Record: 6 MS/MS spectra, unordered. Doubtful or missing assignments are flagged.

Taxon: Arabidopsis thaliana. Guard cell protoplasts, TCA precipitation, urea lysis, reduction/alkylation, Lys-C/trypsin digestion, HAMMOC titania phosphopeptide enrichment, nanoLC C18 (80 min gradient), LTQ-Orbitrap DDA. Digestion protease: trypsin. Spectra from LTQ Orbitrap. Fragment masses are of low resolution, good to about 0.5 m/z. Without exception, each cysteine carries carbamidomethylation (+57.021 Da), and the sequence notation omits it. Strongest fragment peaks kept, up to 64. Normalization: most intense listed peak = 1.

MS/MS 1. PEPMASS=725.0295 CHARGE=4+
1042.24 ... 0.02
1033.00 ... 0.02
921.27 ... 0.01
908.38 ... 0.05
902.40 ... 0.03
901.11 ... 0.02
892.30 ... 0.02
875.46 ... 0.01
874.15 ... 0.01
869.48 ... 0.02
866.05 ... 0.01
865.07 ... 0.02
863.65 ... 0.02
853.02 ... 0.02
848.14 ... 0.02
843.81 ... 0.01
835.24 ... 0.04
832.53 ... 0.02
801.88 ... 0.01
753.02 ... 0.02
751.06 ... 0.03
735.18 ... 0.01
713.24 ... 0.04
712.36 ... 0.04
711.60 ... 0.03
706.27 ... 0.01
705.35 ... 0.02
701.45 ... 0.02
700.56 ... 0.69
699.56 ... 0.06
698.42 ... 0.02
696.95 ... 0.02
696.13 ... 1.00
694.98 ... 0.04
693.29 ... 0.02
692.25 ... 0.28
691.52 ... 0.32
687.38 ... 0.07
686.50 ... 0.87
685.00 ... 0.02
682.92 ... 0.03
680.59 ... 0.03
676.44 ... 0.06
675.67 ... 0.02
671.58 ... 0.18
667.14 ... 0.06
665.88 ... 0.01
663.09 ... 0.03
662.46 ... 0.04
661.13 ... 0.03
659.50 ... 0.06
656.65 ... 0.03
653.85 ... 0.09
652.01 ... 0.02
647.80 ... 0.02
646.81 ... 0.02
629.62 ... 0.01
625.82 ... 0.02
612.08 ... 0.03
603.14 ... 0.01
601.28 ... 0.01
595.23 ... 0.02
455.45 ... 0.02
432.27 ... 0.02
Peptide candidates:
1. EKPHS(ph)DYEKVDDGDANS(ph)DSSQQER isolated at M+1 - very weak
2. EKPHS(ph)DYEKVDDGDANSDS(ph)SQQER isolated at M+1 - very weak
3. EKPHS(ph)DYEKVDDGDANSDSS(ph)QQER isolated at M+1 - very weak
Marked peaks, assuming the first: y17^3+ (653.85); b6-98 (676.44); y13-98^2+ or b11-18^2+ (696.13); precursor-98^4+ (700.56); b12-98^2+ (713.24)

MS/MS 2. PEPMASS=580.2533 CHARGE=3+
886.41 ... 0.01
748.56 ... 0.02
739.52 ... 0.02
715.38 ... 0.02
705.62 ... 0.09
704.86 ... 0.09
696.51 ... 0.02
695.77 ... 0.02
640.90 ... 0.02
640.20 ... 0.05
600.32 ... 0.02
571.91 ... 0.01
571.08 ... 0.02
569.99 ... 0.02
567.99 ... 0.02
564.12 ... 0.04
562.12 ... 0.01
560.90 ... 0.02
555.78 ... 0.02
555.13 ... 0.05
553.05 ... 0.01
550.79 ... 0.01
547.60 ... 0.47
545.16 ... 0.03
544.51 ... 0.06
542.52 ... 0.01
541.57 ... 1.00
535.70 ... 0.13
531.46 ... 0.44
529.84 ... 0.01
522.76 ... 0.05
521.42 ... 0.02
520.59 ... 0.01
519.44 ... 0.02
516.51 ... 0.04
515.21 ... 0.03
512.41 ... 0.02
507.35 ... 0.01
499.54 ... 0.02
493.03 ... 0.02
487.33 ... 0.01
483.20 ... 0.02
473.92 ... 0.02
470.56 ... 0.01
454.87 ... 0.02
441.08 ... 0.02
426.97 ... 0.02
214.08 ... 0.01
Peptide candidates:
1. RNLSEDHGKEIESS(ph)G isolated at M+1 - weak
2. RNLSEDHGKEIES(ph)SG isolated at M+1 - weak
Marked peaks, assuming the first: y9^2+ (512.41); precursor-98^3+ (547.60); y10^2+ (569.99); b11^2+ (640.20); b12^2+ (704.86); b6 (715.38); b13-18^2+ (739.52)

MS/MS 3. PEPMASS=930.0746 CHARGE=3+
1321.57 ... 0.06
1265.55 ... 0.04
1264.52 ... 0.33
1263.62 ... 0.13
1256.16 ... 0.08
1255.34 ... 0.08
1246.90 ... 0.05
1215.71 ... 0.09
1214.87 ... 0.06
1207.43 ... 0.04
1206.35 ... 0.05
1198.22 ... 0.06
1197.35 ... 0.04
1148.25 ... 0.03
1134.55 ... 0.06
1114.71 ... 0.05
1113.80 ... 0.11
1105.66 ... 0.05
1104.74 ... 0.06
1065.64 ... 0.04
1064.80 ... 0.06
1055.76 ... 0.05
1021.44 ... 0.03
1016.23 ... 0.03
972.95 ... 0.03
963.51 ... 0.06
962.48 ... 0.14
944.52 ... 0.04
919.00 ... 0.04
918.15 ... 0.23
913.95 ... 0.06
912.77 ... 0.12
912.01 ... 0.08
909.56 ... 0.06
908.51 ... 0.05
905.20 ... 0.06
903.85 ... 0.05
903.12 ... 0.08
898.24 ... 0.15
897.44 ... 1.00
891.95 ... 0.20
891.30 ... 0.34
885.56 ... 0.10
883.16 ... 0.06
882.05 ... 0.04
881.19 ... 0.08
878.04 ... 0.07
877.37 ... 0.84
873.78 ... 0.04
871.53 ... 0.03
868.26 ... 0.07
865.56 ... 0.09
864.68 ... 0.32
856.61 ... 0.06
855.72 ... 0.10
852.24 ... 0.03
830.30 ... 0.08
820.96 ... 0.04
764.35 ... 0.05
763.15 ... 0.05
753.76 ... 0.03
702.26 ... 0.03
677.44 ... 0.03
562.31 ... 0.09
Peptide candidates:
1. YRSPSSTELLESGNHS(ph)PTSDSVDGGK isolated at M+1 - weak
2. YRSPSSTELLESGN(deam)HS(ph)PTSDSVDGGK - very weak
3. YRSPSSTELLES(ph)GNHSPTSDSVDGGK isolated at M+1 - very weak
Marked peaks, assuming the first: y6 (562.31); y7 (677.44); b16-98^2+ (864.68); y18-98^2+ or b8-17 (891.30); precursor-98^3+ (897.44); b8 (908.51); y10 (962.48); b9 (1021.44); b20-98^2+ (1064.80); b20^2+ (1113.80); b10 (1134.55); b11 (1263.62); b23^2+ (1264.52)

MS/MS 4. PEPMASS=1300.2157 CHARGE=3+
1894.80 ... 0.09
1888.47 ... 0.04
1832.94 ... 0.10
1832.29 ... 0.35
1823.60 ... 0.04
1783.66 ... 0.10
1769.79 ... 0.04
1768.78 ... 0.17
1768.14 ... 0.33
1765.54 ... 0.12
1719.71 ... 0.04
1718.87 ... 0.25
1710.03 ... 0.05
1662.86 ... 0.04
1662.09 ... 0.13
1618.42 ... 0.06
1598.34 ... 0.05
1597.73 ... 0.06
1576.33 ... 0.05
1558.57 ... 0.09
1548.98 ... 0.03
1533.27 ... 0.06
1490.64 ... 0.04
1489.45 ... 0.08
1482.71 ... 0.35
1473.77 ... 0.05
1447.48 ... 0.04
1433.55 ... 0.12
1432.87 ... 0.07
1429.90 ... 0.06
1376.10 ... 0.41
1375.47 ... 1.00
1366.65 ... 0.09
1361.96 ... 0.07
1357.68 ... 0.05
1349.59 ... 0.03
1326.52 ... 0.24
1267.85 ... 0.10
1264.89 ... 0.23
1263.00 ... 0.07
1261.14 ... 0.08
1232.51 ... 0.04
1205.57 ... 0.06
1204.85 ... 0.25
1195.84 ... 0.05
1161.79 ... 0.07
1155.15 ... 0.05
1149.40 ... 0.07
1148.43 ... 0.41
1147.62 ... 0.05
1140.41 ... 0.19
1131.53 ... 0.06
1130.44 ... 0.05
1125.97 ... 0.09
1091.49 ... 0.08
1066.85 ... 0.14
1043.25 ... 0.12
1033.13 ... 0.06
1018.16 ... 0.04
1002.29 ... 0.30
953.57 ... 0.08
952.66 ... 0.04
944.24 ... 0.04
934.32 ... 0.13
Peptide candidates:
1. DGEVS(ph)DVEEDEYEAKEVEFEDLIDVTEEIVQES isolated at M+1 - very strong
Marked peaks: y8 (934.32); b17-98^2+ (953.57); b17^2+ (1002.29); b18-98^2+ (1018.16); b18^2+ (1066.85); b19-98^2+ (1091.49); y19^2+ (1125.97); y10-18 (1130.44); b19^2+ (1140.41); y10 (1148.43); y10 M+1 (1149.40); b10 (1155.15); b20^2+ (1204.85); b23-98^2+ (1326.52); y12-17 (1357.68); b23-18^2+ (1366.65); b23^2+ (1375.47); b25-98^2+ or b24^2+ (1433.55); b12 (1447.48); b25^2+ (1482.71); b26^2+ (1533.27); y26^2+ or b13-18 (1558.57); b13 (1576.33); b27^2+ (1597.73); b28^2+ (1662.09); b29^2+ (1718.87); y15 (1765.54); b30^2+ (1768.14); b31-98^2+ (1783.66); b31^2+ (1832.29); y16 (1894.80)

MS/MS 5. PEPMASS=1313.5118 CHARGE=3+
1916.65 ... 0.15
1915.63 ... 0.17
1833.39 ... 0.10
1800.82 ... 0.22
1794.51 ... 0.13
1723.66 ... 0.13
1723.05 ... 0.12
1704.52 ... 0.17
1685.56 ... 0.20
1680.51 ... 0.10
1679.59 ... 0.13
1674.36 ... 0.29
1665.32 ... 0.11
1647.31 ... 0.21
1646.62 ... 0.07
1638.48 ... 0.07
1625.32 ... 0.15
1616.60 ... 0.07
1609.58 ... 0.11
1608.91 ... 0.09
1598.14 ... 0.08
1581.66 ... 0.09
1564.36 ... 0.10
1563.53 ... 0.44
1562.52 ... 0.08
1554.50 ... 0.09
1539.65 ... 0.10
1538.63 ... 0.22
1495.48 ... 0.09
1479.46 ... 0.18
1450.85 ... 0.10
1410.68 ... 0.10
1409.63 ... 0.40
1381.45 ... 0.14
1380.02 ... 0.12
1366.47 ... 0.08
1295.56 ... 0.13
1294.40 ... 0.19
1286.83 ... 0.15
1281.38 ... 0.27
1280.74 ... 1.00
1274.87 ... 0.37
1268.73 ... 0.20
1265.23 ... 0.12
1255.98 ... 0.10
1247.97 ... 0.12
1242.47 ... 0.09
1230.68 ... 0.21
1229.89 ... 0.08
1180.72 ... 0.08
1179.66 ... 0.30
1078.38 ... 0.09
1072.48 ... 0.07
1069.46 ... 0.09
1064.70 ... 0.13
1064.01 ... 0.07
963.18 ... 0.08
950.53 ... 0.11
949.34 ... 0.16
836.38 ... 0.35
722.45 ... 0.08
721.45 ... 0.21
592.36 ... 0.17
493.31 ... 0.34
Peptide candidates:
1. SES(ph)FDS(ph)PKAQELTVDDIDDFEDDDDLDEVGNFR isolated at M+1 - very weak
2. S(ph)ESFDS(ph)PKAQ(deam)ELTVDDIDDFEDDDDLDEVGNFR - very weak
3. S(ph)ESFDS(ph)PKAQELTVDDIDDFEDDDDLDEVGNFR isolated at M+1 - very weak
Marked peaks, assuming the first: y4 (493.31); y5 (592.36); y6 (721.45); y6 M+1 (722.45); y7 (836.38); y8 (949.34); y8 M+1 (950.53); b17-98^2+ (963.18); y9 (1064.70); b18^2+ (1069.46); y18^2+ (1072.48); b19-98^2+ (1078.38); y10 or y20^2+ (1179.66); y21^2+ (1229.89); b21-18^2+ (1255.98); b21^2+ (1265.23); precursor-98^3+ (1280.74); y22^2+ (1286.83); y11 (1294.40); y11 M+1 (1295.56); b11 (1366.47); b23^2+ (1380.02); b12-98 (1381.45); y12 (1409.63); y12 M+1 (1410.68); y25^2+ (1450.85); b12 (1479.46); b25^2+ (1495.48); y13 (1538.63); y13 M+1 (1539.65); b13-18 (1562.52); y27^2+ (1563.53); b14-98 (1581.66); b27^2+ (1609.58); y28^2+ (1646.62); b14 (1679.59); b14 M+1 (1680.51); y14 (1685.56); y29^2+ (1704.52); b29^2+ (1723.05); b15 (1794.51); y15 (1800.82); b32-98^2+ (1833.39); y16 (1915.63); y16 M+1 (1916.65)

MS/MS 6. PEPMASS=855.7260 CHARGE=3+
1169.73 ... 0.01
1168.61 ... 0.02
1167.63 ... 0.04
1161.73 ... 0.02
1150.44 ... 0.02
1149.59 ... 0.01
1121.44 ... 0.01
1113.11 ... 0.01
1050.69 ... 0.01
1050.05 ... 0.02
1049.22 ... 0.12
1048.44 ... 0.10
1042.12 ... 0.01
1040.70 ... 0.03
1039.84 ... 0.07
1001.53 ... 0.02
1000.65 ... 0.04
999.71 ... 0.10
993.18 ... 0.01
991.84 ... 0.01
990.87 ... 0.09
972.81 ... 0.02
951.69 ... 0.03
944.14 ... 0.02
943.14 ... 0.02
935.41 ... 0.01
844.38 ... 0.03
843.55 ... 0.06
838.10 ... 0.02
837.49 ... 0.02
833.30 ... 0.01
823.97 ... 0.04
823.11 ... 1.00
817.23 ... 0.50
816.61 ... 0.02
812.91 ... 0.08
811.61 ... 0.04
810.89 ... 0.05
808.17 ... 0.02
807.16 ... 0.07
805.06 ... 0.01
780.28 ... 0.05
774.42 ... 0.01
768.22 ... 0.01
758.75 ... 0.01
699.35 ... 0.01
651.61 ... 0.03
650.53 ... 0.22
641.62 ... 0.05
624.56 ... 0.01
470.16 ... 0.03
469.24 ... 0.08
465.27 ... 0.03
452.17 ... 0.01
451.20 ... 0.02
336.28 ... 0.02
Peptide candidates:
1. KPQDPPSSSSSS(ph)PPRKPSGDGSSSK isolated at M+1 - weak
2. KPQDPPSSS(ph)SSSPPRKPSGDGSSSK isolated at M+1 - very weak
3. KPQDPPSSSS(ph)SSPPRKPSGDGSSSK isolated at M+1 - very weak
4. KPQDPPSSSSS(ph)SPPRKPSGDGSSSK isolated at M+1 - very weak
Marked peaks, assuming the first: y5 (465.27); b4 (469.24); b4 M+1 (470.16); y13^2+ (650.53); y24^3+ (812.91); precursor-98^3+ (823.11); b8 (837.49); y20-18^2+ (990.87); y21-98^2+ or y20^2+ (999.71); y21^2+ (1048.44); b12-98 (1167.63); b12-98 M+1 (1168.61)